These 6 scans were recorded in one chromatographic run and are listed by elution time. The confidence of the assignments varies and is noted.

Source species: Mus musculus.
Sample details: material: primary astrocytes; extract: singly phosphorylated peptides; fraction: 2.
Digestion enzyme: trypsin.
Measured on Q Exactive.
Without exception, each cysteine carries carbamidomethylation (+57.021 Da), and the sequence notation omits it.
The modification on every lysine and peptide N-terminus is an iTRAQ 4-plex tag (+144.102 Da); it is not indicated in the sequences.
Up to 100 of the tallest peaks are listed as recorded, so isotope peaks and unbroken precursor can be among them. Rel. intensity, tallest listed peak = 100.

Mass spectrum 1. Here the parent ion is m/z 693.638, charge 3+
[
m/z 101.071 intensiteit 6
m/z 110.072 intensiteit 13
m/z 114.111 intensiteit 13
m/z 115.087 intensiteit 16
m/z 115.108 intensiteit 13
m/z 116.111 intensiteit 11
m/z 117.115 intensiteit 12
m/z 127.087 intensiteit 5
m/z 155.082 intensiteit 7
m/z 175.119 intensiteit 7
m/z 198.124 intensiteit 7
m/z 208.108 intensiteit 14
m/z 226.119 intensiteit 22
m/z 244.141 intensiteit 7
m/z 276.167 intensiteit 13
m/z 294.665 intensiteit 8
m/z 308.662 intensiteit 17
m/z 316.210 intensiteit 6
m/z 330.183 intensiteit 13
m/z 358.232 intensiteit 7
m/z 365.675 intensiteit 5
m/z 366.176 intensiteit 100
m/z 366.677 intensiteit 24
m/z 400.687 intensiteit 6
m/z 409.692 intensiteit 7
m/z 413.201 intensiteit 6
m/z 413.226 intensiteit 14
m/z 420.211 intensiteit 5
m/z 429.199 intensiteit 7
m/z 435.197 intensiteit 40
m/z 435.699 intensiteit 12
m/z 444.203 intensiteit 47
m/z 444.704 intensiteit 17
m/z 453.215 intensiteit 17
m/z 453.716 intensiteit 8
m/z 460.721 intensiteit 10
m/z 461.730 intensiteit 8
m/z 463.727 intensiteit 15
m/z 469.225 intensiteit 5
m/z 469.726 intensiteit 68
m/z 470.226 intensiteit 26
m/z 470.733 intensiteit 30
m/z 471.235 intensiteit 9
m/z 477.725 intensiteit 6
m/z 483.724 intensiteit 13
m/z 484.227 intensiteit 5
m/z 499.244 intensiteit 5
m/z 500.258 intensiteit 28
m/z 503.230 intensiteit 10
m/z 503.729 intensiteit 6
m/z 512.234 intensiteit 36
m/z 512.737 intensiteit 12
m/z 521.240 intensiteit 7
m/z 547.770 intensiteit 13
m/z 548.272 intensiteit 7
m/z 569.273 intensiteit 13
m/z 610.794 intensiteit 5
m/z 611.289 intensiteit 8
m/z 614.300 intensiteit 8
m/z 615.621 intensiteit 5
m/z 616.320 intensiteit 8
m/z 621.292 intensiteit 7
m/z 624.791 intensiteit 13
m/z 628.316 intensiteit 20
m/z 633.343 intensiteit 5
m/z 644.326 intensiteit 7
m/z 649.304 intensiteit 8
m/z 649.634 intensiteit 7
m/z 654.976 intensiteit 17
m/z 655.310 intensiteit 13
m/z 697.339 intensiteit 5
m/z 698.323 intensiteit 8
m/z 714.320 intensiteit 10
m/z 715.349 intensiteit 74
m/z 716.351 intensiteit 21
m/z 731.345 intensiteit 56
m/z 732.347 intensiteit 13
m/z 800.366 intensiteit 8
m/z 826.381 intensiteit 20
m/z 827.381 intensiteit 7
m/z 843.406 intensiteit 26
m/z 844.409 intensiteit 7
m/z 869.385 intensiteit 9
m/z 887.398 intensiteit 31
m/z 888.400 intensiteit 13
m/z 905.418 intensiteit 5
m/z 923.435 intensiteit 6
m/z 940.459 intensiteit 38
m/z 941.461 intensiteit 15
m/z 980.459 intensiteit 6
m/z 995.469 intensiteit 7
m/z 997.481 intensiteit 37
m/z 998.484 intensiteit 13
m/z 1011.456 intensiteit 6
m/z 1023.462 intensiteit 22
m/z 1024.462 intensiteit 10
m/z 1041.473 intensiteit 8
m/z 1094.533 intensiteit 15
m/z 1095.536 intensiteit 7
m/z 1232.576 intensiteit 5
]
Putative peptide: GREEDSS[+79.9663]PGPQSQSHRT (confidence 0.98)
Bond coverage: 14 of 16 | Residues whose order the peaks leave open: G1-R2, R16-T17
Peak annotations:
366.176: b5++
715.349: y6
731.345: b5
444.203: b7-H3PO4++
940.459: y8
997.481: y9
887.398: b7-H3PO4
500.258: y4
843.406: y7
366.677: b5++ iso1
226.119: internal-PQ
716.351: y6 iso1
826.381: y7-NH3
628.316: y5
308.662: b4++
444.704: b7-H3PO4++ iso1
1094.533: y10
941.461: y8 iso1
413.226: y3
998.484: y9 iso1
547.770: y10++
110.072: immonium H
114.111: tag reporter
115.108: tag reporter
732.347: b5 iso1
276.167: y2
888.400: b7-H3PO4 iso1
117.115: tag reporter
116.111: tag reporter
714.320: b5-NH3
698.323: y6-NH3
1041.473: b9-H3PO4
616.320: b4
800.366: b6-H2O
611.289: y5-NH3
461.730: y8-H2O++
844.409: y7 iso1
198.124: internal-PQ-CO
244.141: b3++
1095.536: y10 iso1
521.240: b9-H3PO4++
827.381: y7-NH3 iso1
409.692: b6++
155.082: internal-PG
358.232: b2
548.272: y10++ iso1
923.435: y8-NH3
980.459: y9-NH3
413.201: y7-H2O++
400.687: b6-H2O++
101.071: immonium Q
697.339: y6-H2O
499.244: y9++
127.087: internal-PG-CO

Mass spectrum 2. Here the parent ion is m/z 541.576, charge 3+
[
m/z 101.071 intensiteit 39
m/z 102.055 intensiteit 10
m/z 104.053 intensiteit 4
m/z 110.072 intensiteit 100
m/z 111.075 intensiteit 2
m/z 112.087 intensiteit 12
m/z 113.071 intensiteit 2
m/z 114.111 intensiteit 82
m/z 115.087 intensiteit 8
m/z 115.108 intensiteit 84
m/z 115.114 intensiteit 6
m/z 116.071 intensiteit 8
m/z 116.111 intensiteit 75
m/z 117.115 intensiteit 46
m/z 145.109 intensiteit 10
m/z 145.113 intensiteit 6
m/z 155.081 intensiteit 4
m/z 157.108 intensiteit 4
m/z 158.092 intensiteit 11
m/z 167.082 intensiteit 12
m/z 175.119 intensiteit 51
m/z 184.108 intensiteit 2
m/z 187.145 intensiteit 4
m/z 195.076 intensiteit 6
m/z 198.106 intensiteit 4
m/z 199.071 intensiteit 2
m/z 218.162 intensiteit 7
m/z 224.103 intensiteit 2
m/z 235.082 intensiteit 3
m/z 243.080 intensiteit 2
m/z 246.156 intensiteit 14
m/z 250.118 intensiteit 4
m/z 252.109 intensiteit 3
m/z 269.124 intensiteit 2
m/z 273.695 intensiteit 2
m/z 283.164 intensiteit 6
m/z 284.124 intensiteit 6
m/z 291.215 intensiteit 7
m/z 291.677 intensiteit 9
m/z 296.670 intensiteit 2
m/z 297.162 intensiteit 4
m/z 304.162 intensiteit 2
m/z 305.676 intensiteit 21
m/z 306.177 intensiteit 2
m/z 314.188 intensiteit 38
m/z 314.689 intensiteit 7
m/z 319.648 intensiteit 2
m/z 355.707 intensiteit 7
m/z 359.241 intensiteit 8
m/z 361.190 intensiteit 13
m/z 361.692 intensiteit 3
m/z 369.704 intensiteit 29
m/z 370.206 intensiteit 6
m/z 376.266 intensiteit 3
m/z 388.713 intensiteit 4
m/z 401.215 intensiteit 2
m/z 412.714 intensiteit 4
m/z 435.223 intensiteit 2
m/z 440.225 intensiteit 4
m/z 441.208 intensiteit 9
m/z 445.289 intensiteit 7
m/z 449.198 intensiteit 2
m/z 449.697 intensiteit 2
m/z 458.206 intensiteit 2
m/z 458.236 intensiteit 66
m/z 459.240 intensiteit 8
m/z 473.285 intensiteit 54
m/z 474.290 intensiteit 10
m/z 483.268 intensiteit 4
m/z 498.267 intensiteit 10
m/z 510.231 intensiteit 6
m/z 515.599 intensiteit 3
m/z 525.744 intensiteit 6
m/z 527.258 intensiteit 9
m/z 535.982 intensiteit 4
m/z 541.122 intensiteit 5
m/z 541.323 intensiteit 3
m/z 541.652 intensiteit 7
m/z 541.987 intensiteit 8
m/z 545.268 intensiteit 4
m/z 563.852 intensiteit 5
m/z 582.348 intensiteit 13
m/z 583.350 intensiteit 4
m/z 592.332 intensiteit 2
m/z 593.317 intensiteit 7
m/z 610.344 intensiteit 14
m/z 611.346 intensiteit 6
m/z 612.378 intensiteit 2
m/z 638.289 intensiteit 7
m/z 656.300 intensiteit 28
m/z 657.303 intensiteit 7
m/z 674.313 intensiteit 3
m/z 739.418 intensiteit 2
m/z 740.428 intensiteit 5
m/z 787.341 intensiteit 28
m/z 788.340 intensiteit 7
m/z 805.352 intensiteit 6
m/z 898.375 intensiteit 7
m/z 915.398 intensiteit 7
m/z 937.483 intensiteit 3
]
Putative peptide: TINHQMES[+79.9663]PGER (confidence 0.99)
Bond coverage: 9 of 11 | Residues whose order the peaks leave open: E7-S8, P9-G10
Peak annotations:
110.072: immonium H
115.108: tag reporter
114.111: tag reporter
116.111: tag reporter
458.236: y4
473.285: b3
175.119: y1
117.115: tag reporter
101.071: immonium Q
369.704: b5++
656.300: y6-H3PO4
787.341: y7-H3PO4
305.676: b4++
610.344: b4
246.156: b1
582.348: a4
112.087: immonium R-NH3
158.092: y1-NH3
145.109: intact tag
474.290: b3 iso1
102.055: immonium E
527.258: y5-H3PO4
441.208: y4-NH3
359.241: b2
459.240: y4 iso1
445.289: a3
657.303: y6-H3PO4 iso1
915.398: y8-H3PO4
218.162: a1
788.340: y7-H3PO4 iso1
593.317: b4-NH3
284.124: internal-PGE
611.346: b4 iso1
370.206: b5++ iso1
115.114: tag reporter
104.053: immonium M
297.162: b4-NH3++
440.225: y4-H2O
583.350: a4 iso1
155.081: internal-PG
157.108: y1-H2O
252.109: internal-NH
304.162: y2
306.177: b4++ iso1
458.206: y8-H3PO4++
111.075: immonium H iso1
592.332: b4-H2O
296.670: b4-H2O++
435.223: b6++

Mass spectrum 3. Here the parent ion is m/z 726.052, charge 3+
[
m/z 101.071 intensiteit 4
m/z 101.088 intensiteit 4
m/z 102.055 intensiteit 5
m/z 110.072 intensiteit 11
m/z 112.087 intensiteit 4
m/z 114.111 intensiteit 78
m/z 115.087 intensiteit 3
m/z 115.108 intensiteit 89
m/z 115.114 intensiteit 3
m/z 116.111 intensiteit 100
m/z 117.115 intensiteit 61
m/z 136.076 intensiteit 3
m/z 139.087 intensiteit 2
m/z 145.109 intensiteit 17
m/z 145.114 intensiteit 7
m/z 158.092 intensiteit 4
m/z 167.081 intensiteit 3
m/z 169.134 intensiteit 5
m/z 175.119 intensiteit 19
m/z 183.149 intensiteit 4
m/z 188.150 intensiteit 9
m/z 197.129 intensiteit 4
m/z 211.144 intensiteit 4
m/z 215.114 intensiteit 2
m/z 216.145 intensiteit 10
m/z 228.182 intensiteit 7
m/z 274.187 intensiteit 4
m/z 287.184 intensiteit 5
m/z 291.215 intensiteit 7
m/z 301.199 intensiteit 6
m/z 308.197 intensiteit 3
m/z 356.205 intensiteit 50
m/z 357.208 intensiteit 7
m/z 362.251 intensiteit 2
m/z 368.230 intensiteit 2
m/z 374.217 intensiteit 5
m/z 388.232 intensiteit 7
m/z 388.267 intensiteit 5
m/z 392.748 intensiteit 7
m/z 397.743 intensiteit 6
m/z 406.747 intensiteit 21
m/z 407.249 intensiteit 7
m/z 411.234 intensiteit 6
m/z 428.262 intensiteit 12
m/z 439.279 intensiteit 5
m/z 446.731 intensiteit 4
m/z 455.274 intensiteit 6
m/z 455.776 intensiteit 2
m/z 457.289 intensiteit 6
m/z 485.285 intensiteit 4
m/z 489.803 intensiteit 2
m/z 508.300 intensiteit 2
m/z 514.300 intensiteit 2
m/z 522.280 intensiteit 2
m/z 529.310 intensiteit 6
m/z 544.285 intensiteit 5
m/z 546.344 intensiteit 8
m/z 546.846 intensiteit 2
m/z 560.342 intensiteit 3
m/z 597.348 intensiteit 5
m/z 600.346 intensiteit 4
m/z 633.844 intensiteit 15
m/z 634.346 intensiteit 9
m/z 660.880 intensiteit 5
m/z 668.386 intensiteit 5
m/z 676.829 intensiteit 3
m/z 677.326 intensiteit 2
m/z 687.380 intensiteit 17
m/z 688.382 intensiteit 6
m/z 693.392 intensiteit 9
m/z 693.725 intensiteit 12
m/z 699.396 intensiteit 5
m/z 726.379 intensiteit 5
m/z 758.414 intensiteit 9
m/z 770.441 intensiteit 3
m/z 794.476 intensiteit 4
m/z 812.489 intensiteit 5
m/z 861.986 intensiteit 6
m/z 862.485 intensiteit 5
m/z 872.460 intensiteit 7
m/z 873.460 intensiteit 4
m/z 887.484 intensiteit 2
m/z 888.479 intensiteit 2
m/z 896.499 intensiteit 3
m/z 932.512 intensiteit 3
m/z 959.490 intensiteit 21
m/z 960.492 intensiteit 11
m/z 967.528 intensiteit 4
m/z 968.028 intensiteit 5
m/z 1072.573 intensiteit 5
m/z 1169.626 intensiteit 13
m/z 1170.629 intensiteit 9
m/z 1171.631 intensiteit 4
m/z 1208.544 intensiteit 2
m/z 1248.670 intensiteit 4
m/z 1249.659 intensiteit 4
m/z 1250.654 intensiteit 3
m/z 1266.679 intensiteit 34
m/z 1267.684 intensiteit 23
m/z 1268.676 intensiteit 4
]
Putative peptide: AAS[+79.9663]PSKPPISNASATPVGR (confidence 0.90) / AASPS[+79.9663]KPPISNASATPVGR (confidence 0.10)
Bond coverage: 14 of 18 | Residues whose order the peaks leave open: P4-K6, P16-G18
Peak annotations for the first candidate:
116.111: tag reporter
115.108: tag reporter
114.111: tag reporter
117.115: tag reporter
356.205: b3-H3PO4
1266.679: y13
1267.684: y13 iso1
406.747: b6-H3PO4++
959.490: y10
175.119: y1
145.109: intact tag
687.380: y7
633.844: y13++
1169.626: y12
693.725: precursor-H3PO4+++ iso1
428.262: y4
960.492: y10 iso1
216.145: b1
1170.629: y12 iso1
634.346: y13++ iso1
188.150: a1
693.392: precursor-H3PO4+++
758.414: y8
357.208: b3-H3PO4 iso1
872.460: y9
407.249: b6-H3PO4++ iso1
455.274: b7-H3PO4++
688.382: y7 iso1
529.310: y5
411.234: y4-NH3
457.289: internal-PSK
861.986: y16++
439.279: internal-PSK-H2O
287.184: b2
1072.573: y11
862.485: y16++ iso1
169.134: internal-PV-CO
812.489: b6-H3PO4
660.880: b11-H3PO4++
183.149: internal-PI-CO
112.087: immonium R-NH3
1171.631: y12 iso2
1268.676: y13 iso2
446.731: b6-H2O++
1248.670: y13-H2O
197.129: internal-PV
158.092: y1-NH3
873.460: y9 iso1
211.144: internal-PI
600.346: y6
308.197: internal-PPI
560.342: b9-H3PO4++
896.499: y17-H3PO4++
115.114: tag reporter
215.114: y2-NH3
455.776: b7-H3PO4++ iso1

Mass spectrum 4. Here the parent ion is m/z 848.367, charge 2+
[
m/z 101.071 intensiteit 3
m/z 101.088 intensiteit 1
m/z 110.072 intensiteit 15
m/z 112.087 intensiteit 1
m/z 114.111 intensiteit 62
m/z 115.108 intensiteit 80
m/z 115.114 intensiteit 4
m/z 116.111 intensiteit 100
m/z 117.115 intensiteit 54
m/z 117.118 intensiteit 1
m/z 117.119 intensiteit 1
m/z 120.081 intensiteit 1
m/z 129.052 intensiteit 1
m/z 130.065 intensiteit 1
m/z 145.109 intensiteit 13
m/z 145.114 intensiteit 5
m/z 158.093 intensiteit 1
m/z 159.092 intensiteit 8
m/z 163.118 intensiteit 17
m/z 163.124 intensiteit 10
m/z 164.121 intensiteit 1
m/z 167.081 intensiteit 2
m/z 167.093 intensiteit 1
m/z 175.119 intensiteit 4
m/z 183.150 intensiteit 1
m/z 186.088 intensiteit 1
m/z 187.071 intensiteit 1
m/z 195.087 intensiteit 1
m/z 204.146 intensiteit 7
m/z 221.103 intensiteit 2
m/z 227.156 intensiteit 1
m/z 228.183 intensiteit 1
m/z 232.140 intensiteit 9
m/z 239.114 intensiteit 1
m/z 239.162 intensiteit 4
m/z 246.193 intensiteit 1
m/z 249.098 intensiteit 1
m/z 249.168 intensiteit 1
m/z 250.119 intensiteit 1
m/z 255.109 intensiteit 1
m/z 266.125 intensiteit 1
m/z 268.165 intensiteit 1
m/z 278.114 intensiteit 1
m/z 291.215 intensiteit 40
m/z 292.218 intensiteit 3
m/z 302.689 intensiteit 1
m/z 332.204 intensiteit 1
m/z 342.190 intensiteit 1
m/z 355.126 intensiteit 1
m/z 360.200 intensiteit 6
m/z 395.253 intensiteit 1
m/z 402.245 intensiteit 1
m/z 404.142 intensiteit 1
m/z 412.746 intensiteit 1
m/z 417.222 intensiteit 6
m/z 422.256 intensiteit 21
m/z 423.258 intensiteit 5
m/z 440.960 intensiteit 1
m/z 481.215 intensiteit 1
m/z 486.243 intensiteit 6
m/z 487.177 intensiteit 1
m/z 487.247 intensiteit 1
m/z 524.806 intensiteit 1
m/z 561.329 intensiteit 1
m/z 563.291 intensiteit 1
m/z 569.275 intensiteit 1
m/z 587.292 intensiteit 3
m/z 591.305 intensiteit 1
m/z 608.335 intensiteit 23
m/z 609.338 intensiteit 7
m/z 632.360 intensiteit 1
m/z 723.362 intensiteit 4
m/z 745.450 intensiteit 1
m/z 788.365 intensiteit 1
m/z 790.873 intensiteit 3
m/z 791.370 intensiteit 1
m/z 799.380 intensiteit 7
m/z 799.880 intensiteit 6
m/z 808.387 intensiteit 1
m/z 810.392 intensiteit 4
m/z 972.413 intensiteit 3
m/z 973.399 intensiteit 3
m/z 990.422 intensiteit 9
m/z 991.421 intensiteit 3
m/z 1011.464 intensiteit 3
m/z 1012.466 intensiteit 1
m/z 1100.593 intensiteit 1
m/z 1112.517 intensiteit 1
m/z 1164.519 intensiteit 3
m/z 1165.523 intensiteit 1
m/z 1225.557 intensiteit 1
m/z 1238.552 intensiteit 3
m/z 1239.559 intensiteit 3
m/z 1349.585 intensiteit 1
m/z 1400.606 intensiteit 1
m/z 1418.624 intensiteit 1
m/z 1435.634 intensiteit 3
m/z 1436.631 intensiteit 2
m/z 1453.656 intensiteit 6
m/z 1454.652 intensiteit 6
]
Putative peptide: SQGS[+79.9663]TSNSDWMK (confidence 0.98)
Bond coverage: 10 of 11 | Residues whose order the peaks leave open: S6-N7
Peak annotations:
116.111: tag reporter
115.108: tag reporter
114.111: tag reporter
117.115: tag reporter
291.215: y1
608.335: y3
422.256: y2
145.109: intact tag
990.422: b9-H3PO4
232.140: b1
159.092: immonium W
204.146: a1
609.338: y3 iso1
799.380: precursor-H3PO4++
486.243: b4-H3PO4
799.880: precursor-H3PO4++ iso1
417.222: b3
360.200: b2
423.258: y2 iso1
723.362: y4
810.392: y5
115.114: tag reporter
991.421: b9-H3PO4 iso1
292.218: y1 iso1
1238.552: y10-H3PO4
1239.559: y10-H3PO4 iso1
1011.464: y7
101.071: immonium Q
587.292: b5-H3PO4
332.204: a2
487.247: b4-H3PO4 iso1
186.088: internal-QG
342.190: b2-H2O
117.118: tag reporter
117.119: tag reporter
591.305: y3-NH3
158.093: internal-QG-CO
788.365: b7-H3PO4
1012.466: y7 iso1
1112.517: y8
404.142: internal-SNSD

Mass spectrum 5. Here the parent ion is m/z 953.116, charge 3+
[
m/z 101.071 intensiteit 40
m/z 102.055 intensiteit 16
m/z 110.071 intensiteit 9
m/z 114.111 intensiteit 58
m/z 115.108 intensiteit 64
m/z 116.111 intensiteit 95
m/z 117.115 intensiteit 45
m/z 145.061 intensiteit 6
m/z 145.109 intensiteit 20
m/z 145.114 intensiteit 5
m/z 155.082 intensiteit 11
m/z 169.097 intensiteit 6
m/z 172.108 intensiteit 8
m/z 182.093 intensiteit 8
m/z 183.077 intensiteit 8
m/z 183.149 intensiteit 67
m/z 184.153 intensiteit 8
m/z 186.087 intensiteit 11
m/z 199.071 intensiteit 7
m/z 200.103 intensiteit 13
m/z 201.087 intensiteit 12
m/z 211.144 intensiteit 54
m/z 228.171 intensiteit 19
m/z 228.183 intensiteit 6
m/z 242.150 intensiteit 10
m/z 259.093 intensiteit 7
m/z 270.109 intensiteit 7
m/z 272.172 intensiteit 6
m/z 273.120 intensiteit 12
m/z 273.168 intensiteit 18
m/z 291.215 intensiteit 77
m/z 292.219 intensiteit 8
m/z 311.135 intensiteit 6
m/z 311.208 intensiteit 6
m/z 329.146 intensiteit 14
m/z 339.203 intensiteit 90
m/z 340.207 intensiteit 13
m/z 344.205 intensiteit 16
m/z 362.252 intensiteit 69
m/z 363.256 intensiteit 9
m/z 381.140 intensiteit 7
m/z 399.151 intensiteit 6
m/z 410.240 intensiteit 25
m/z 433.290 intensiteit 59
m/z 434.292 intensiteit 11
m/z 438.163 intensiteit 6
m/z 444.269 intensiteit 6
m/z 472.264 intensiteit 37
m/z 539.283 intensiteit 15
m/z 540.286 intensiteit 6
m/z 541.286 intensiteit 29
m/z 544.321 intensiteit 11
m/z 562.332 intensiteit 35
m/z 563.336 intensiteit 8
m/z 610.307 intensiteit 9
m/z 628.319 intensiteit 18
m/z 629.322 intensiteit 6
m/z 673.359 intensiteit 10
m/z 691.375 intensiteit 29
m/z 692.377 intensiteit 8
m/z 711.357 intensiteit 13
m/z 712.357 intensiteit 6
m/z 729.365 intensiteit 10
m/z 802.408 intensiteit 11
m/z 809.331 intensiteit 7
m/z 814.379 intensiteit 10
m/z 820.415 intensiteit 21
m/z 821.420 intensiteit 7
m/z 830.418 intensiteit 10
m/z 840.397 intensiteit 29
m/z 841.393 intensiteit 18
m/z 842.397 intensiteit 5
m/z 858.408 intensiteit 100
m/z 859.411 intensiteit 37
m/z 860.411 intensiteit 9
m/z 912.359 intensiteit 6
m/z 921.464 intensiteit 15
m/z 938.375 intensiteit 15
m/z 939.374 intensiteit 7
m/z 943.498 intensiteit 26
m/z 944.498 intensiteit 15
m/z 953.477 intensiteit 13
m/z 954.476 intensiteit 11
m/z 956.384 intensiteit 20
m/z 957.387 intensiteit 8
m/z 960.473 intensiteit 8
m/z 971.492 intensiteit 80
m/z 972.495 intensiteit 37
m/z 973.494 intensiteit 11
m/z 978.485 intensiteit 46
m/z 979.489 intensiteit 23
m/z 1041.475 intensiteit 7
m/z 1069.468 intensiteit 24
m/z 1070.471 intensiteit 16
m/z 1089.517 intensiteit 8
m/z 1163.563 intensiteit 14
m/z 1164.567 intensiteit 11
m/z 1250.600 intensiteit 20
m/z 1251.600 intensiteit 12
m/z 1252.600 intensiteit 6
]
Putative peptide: QAQS[+79.9663]STEIPLQAESGQGTEEEAAK (confidence 0.80) / QAQSS[+79.9663]TEIPLQAESGQGTEEEAAK (confidence 0.20)
Peak annotations for the first candidate:
858.408: b7-H3PO4
116.111: tag reporter
339.203: internal-PLQ
971.492: b8-H3PO4
291.215: y1
362.252: y2
183.149: internal-IP-CO
115.108: tag reporter
433.290: y3
114.111: tag reporter
211.144: internal-IP
978.485: y8
117.115: tag reporter
101.071: immonium Q
972.495: b8-H3PO4 iso1
472.264: b3
859.411: b7-H3PO4 iso1
562.332: y4
541.286: b4-H3PO4
691.375: y5
410.240: internal-PLQA
1069.468: b8
979.489: y8 iso1
820.415: y6
1250.600: y11
145.109: intact tag
956.384: b7
628.319: b5-H3PO4
273.168: b1
344.205: b2
102.055: immonium E
1070.471: b8 iso1
938.375: b7-H2O
921.464: y7
539.283: internal-PLQAE
1163.563: y10
329.146: internal-QAE
340.207: internal-PLQ iso1
200.103: internal-AQ
1251.600: y11 iso1
273.120: internal-SGQ
201.087: internal-AE
186.087: internal-GQ
802.408: y6-H2O
973.494: b8-H3PO4 iso2
544.321: y4-H2O
434.292: y3 iso1
1164.567: y10 iso1
242.150: internal-LQ
673.359: y5-H2O
729.365: b6-H3PO4
860.411: b7-H3PO4 iso2
363.256: y2 iso1
1089.517: y9-NH3
292.219: y1 iso1
692.377: y5 iso1
172.108: internal-AQ-CO
184.153: internal-IP-CO iso1
960.473: y8-H2O
957.387: b7 iso1
563.336: y4 iso1
183.077: internal-AE-H2O
1041.475: a8
821.420: y6 iso1
809.331: b6-H2O
939.374: b7-H2O iso1
259.093: internal-EE
311.135: internal-QAE-H2O
145.061: internal-SG
540.286: internal-PLQAE iso1
1252.600: y11 iso2
629.322: b5-H3PO4 iso1
444.269: a3

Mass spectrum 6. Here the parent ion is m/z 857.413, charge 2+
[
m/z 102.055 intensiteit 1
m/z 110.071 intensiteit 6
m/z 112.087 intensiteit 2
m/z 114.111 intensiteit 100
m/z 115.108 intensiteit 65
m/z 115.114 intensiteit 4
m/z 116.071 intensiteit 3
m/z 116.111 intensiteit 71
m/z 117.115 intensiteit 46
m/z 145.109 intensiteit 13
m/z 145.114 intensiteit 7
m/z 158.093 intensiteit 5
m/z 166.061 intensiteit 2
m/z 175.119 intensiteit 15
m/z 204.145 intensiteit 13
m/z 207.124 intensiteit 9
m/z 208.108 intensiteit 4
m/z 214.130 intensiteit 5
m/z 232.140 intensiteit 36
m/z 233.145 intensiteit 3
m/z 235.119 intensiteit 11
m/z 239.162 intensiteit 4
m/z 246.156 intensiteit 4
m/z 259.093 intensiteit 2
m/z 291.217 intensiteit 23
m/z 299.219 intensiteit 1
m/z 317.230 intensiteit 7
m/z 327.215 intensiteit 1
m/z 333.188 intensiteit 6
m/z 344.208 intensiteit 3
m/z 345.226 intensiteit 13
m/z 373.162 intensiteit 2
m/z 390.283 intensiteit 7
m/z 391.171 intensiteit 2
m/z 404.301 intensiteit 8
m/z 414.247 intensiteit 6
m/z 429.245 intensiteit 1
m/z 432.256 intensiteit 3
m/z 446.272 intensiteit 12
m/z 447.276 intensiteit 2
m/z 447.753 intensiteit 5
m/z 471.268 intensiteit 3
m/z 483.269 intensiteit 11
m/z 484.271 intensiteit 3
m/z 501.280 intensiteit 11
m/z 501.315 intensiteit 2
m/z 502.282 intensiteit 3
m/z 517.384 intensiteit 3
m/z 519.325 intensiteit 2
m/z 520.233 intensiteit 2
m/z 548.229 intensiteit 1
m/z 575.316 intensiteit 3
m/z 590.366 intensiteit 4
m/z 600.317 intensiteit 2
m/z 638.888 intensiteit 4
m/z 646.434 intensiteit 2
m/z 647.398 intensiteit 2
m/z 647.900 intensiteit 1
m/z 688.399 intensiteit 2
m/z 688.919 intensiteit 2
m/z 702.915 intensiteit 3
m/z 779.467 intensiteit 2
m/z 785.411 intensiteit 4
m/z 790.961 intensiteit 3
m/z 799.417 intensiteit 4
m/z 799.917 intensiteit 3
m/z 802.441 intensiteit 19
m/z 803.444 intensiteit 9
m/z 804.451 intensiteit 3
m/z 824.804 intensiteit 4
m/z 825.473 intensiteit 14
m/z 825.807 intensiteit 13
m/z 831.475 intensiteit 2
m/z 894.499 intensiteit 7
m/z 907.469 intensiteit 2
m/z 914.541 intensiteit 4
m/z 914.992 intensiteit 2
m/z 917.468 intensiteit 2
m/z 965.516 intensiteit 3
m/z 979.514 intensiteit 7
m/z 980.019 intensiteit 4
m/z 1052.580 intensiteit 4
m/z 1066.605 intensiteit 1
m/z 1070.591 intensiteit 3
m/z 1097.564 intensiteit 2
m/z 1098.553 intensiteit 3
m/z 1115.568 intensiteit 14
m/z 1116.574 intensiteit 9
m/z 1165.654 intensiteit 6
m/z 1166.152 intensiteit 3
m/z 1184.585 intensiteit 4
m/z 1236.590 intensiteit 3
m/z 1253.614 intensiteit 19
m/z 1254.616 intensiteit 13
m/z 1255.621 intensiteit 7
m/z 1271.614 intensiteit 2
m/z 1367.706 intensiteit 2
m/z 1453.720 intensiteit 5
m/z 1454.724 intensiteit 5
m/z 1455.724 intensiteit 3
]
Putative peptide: SLSS[+79.9663]PTDNLELSAR (confidence 0.99)
Bond coverage: 12 of 13 | Residues whose order the peaks leave open: P5-T6
Peak annotations:
114.111: tag reporter
116.111: tag reporter
115.108: tag reporter
117.115: tag reporter
232.140: b1
802.441: y7
175.119: y1
1115.568: y10
145.109: intact tag
204.145: a1
345.226: b2
446.272: y4
501.280: b4-H3PO4
1116.574: y10 iso1
803.444: y7 iso1
317.230: a2
414.247: b3-H2O
333.188: y3
158.093: y1-NH3
246.156: y2
1184.585: y11-H3PO4
785.411: y7-NH3
115.114: tag reporter
233.145: b1 iso1
432.256: b3
502.282: b4-H3PO4 iso1
575.316: y5
804.451: y7 iso2
688.399: y6
917.468: y8
1271.614: y12-H3PO4
447.276: y4 iso1
112.087: immonium R-NH3
1097.564: y10-H2O
102.055: immonium E
429.245: y4-NH3
327.215: b2-H2O